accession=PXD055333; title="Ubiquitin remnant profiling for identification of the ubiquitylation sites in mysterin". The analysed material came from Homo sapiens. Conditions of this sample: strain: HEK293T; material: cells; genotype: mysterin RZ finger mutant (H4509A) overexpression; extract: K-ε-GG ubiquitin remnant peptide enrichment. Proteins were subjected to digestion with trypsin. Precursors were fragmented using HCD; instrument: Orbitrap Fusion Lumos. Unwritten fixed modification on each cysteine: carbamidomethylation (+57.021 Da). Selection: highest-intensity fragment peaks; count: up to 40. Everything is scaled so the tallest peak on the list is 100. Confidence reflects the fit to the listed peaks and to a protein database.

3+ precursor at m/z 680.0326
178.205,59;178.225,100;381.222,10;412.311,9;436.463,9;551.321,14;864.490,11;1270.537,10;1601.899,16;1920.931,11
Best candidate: GALDMLTK[GG]VMALELGPHK - 0.60 or none of these - 0.40
Precursor neutral mass: 2037.076 Da
Matched peaks:
381.222 → y3
551.321 → y5
864.490 → y8